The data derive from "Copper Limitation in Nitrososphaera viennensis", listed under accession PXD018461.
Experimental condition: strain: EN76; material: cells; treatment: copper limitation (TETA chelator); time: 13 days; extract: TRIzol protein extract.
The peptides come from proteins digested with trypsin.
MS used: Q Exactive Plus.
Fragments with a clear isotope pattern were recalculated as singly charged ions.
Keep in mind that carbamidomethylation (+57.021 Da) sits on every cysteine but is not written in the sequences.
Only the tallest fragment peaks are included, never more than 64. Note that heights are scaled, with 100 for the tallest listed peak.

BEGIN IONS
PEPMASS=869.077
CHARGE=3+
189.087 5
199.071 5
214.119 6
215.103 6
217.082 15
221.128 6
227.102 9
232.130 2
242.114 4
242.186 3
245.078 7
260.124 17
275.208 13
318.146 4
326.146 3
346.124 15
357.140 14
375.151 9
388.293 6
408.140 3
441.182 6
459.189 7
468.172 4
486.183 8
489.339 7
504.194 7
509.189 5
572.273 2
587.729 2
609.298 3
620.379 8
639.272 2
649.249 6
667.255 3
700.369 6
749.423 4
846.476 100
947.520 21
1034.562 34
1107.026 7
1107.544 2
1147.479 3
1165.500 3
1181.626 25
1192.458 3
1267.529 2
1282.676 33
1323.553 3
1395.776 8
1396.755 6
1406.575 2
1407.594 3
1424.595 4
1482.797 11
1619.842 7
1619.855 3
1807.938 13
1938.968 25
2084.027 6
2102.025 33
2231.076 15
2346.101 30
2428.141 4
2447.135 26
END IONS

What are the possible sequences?
1. SATDEYMSTHSLTFSTPEMTLKK, 99%

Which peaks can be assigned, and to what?
189.087 (internal-ST), 199.071 (internal-TD-H2O), 217.082 (internal-TD), 227.102 (internal-PE), 232.130 (a3), 242.114 (b3-H2O), 242.186 (internal-LK), 245.078 (internal-DE), 260.124 (b3), 275.208 (y2), 326.146 (internal-STH), 346.124 (internal-TDE), 357.140 (b4-H2O), 375.151 (b4), 388.293 (y3), 408.140 (internal-DEY), 459.189 (internal-TPEM), 486.183 (b5-H2O), 489.339 (y4), 504.194 (b5), 509.189 (internal-TDEY), 572.273 (internal-PEMTL), 620.379 (y5), 649.249 (b6-H2O), 667.255 (b6), 700.369 (internal-PEMTLK), 749.423 (y6), 846.476 (y7), 947.520 (y8), 1034.562 (y9), 1107.026 (y19-H2O²⁺), 1181.626 (y10), 1192.458 (b11-H2O), 1282.676 (y11), 1323.553 (b12), 1406.575 (b13-H2O), 1424.595 (b13), 1482.797 (y13), 1619.842 (y14), 1807.938 (y16), 1938.968 (y17), 2084.027 (y18-H2O), 2102.025 (y18), 2231.076 (y19), 2346.101 (y20), 2447.135 (y21)

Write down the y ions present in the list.
y2, y3, y4, y5, y6, y7, y8, y9, y10, y11, y13, y14, y16, y17, y18, y19, y20 and y21.

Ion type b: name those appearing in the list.
b3, b4, b5, b6, b12 and b13.

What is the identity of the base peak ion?
The signal at m/z 846.476 corresponds to y7, namely the last 7 residues (PEMTLKK), charge 1+.